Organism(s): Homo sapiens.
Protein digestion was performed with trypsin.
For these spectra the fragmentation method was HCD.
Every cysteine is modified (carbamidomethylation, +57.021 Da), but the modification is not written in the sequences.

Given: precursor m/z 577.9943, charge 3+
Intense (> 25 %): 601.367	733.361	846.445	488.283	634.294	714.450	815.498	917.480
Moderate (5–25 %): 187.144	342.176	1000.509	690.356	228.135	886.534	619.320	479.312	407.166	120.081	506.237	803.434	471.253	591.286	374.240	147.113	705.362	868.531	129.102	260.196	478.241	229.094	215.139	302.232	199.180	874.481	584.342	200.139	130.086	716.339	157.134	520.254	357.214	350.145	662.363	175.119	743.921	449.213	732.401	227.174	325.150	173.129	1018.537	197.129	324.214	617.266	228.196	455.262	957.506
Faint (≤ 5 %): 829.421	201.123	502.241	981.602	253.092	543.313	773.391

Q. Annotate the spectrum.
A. 129.102 y1-H2O, 130.086 y1-NH3, 147.113 y1, 187.144 int(TL-CO), 197.129 int(TL-H2O), 199.180 int(LL-CO), 200.139 a2, 215.139 int(TL), 227.174 int(LL), 228.135 b2, 229.094 int(NN), 253.092 int(HD), 260.196 y2, 342.176 int(LNN), 350.145 int(PHD), 357.214 y3-NH3, 374.240 y3, 407.166 int(GPHD), 449.213 int(PHDV), 455.262 int(LLNN), 471.253 y4-NH3, 488.283 y4, 584.342 y5-NH3, 601.367 y5, 634.294 b6, 714.450 y6, 733.361 b7, 743.921 y14-H2O^2+, 815.498 y7, 846.445 b8, 868.531 y8-H2O, 886.534 y8, 917.480 b9, 981.602 y9-H2O, 1018.537 b10

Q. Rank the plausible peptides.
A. (carb)-AIGPHDVLATLLNNLK
Confidence in the match: 99%
Other candidates: none in contention